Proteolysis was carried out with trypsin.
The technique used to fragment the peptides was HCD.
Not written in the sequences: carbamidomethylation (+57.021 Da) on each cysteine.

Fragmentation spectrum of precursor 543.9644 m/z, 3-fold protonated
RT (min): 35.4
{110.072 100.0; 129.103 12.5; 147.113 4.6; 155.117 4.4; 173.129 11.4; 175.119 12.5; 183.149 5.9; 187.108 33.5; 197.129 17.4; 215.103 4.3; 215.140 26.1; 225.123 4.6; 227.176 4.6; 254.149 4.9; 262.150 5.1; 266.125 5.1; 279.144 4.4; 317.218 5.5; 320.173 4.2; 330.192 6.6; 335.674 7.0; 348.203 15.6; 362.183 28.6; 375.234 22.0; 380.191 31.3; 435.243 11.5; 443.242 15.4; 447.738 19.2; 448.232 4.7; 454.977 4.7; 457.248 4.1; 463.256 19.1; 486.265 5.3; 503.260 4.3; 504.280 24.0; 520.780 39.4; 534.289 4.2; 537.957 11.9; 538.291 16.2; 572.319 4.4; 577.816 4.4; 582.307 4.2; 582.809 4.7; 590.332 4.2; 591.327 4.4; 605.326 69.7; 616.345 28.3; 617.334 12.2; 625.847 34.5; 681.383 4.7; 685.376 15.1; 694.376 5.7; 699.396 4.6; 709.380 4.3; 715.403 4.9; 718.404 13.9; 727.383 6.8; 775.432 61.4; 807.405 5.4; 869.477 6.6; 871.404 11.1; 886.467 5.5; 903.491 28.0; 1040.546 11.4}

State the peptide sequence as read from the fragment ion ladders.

The 3+ precursor at m/z 543.9644 corresponds to a neutral mass of 1628.871 Da.

Reading from the C-terminal end, the y series starts at water plus a proton (19.018):
y1 175.119: +156.101 = R
y2 262.150: +87.031 = S
y3 375.234: +113.084 = L/I
y4 504.280: +129.046 = E
y5 605.326: +101.046 = T
y6 718.404: +113.078 = L/I
y7 775.432: +57.028 = G
y8 903.491: +128.059 = Q
y9 1040.546: +137.055 = H
From the end of the y ladder to the whole peptide (MH+): 589.33 = a stretch of undetermined residues

Here is the b series, read from the N-terminus and starting from a proton (1.007):
b(n) 380.191: +379.184 = a stretch of undetermined residues
b(n) 590.332: +210.141 = a gap that could be L/I + P
b(n) 727.383: +137.051 = H

Together the steps give <gap 379.184><gap 210.141>HQGLTELSR, with each open stretch written as its mass. Any L could be I.

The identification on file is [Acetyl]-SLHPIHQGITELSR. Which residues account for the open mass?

[Acetyl]-SLH weighs 379.186, for the gap of 379.184.
PI weighs 210.137, for the gap of 210.141.
The whole peptide comes to 1628.863 Da, against 1628.871 measured.

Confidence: 99%
Ions assigned: 110.072 is H immonium, 175.119 is y1, 215.140 is a2, 225.123 is b2-H2O, 262.150 is y2, 266.125 is internal-HQ, 348.203 is internal-LHP, 362.183 is b3-H2O, 375.234 is y3, 380.191 is b3, 443.242 is y8-H2O²⁺, 447.738 is b8-H2O²⁺, 448.232 is b8-NH3²⁺, 463.256 is y12³⁺, 486.265 is y4-H2O, 504.280 is y4, 520.780 is y9²⁺, 537.957 is p-H2O³⁺, 538.291 is p-NH3³⁺, 572.319 is b5-H2O, 590.332 is b5, 605.326 is y5, 617.334 is y11-NH3²⁺, 625.847 is y11²⁺, 685.376 is y12-H2O²⁺, 694.376 is y12²⁺, 699.396 is a6, 709.380 is b6-H2O, 718.404 is y6, 727.383 is b6, 775.432 is y7, 886.467 is y8-NH3, 903.491 is y8, 1040.546 is y9